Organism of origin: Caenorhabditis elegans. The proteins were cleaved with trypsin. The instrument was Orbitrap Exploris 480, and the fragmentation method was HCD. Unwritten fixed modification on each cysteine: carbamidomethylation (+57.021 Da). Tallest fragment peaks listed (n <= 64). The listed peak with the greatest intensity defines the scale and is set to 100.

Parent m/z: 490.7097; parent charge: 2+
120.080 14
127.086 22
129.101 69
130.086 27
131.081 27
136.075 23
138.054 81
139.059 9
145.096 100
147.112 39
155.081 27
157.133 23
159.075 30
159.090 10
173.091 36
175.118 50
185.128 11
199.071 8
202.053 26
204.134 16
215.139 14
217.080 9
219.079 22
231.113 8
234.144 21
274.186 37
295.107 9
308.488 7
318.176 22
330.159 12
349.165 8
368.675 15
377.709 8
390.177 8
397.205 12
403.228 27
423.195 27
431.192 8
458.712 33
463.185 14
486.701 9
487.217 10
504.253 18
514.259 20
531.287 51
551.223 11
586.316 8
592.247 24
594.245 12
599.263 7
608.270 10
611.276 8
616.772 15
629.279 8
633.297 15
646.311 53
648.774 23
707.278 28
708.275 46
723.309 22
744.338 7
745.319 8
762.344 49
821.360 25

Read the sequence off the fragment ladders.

Taking the precursor at m/z 490.7097 with its charge of 2+, we get a neutral mass of 979.405 Da.

y ions, from the C-terminus, starting at water plus a proton (19.018):
y1 147.112: +128.094 = K
y2 204.134: +57.022 = G
y3 318.176: +114.042 = N
y4 504.253: +186.077 = W
y5 633.297: +129.044 = E
y6 762.344: +129.047 = E
MH+ exceeds the last y ion by 218.07, corresponding to tentatively A + M(+15.99), or M + S, order unknown

Reading, N- to C-terminus: {218.07}EEWNGK (unresolved stretches are given as masses).

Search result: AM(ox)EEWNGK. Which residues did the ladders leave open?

The gap of 218.07 is AM(ox), calculated 218.073.
Peptide mass: 979.407 Da (calculated).

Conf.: very strong
Peak annotations: [(129.101, "y1-H2O+"), (762.344, "y6+"), (147.112, "y1+"), (458.712, "precursor-CH4SO++"), (130.086, "y1-NH3+"), (155.081, "b2-CH4SO+"), (318.176, "y3+"), (219.079, "b2+"), (504.253, "y4+"), (204.134, "y2+"), (633.297, "y5+"), (159.090, "immonium W"), (745.319, "y6-NH3+")]